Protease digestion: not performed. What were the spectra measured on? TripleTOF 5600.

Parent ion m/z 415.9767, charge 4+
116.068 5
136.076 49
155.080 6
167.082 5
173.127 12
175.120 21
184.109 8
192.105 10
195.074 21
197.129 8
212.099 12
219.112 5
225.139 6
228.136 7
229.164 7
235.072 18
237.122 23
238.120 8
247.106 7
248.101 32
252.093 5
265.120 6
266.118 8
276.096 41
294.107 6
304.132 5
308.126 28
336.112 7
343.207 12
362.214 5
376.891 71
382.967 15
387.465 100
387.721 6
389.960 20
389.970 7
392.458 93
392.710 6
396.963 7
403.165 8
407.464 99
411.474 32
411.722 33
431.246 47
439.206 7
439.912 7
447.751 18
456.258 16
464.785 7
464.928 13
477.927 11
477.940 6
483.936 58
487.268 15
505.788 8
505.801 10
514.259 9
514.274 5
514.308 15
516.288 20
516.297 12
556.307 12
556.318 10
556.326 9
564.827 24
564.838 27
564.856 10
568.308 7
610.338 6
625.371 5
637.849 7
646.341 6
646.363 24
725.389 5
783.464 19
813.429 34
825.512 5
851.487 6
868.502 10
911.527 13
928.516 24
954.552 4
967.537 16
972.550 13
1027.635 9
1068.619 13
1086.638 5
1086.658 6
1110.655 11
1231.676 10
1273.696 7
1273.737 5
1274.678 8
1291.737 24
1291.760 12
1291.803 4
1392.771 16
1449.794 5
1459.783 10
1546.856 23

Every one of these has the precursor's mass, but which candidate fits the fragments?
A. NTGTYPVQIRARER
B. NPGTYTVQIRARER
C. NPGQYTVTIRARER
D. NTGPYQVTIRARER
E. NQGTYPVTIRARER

B (NPGTYTVQIRARER). Per candidate, the matched b and y ions number 8 for A, 19 for B, 9 for C, 8 for D and 3 for E.

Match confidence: 0.99
Annotation:
- 387.465: y13++++
- 376.891: y9+++
- 483.936: y12+++
- 136.076: immonium Y
- 431.246: y10+++
- 411.722: precursor-NH3++++
- 411.474: precursor-H2O++++
- 564.838: y9++
- 928.516: y7
- 646.363: y10++
- 1291.737: y10
- 1546.856: y13
- 237.122: int. TY-CO
- 175.120: y1
- 195.074: b2-NH3
- 516.288: y13+++
- 783.464: y6-NH3
- 456.258: y7-NH3++
- 1392.771: y11
- 514.308: y8++
- 911.527: y7-NH3
- 464.928: y11+++
- 212.099: b2
- 343.207: y8+++
- 1110.655: y9-H2O
- 505.801: y8-NH3++
- 556.318: y9-NH3++
- 1027.635: y8
- 184.109: a2
- 1274.678: y10-NH3
- 637.849: y10-NH3++
- 464.785: y7++
- 228.136: int. VQ
- 247.106: int. TY-H2O
- 1273.696: y10-H2O
- 265.120: int. TY
- 387.721: y13++++ isotope
- 155.080: int. PG
- 725.389: y12++
- 514.274: y4-NH3
- 252.093: b3-NH3
- 1449.794: y12